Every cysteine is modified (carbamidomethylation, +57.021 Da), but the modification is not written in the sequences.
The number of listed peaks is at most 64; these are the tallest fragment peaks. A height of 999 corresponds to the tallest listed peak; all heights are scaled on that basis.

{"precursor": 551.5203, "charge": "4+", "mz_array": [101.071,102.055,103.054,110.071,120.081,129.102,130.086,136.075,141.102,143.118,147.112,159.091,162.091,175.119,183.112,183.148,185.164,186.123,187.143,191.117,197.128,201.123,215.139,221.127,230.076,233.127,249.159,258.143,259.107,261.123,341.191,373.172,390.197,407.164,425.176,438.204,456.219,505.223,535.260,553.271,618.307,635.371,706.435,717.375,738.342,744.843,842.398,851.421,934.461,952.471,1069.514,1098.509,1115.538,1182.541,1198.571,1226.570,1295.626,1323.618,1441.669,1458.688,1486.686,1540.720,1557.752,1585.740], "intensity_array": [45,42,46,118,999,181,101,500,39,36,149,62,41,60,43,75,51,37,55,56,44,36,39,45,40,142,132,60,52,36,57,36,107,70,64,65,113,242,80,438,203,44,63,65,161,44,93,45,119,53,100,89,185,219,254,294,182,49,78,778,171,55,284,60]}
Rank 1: YLNEVTLLNQPYVIDNEK with a calcium ion in place of two protons (+37.947 Da) (unlocalised)
Reliability: 40%
Precursor neutral mass: 2202.052 Da
Peak labels: a12 (1458.688) | imm Y (136.075) | y9++ (553.271) | b10 (1226.570) | a13 (1557.752) | a10 (1198.571) | y4 (505.223) | y5 (618.307) | a11 (1295.626) | y1-H2O (129.102) | b12 (1486.686) | y1 (147.112) | a2 (249.159) | y3 (390.197) | y1-NH3 (130.086) | b9 (1098.509) | y6 (717.375) | b13 (1585.740) | y2-H2O (258.143) | b11 (1323.618) | imm Q (101.071) | imm E (102.055) | y3-NH3 (373.172)

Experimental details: Digestion protease: trypsin. The instrument used was Q Exactive. Fragment m/z values are singly charged equivalents where a charge could be assigned, and as recorded otherwise.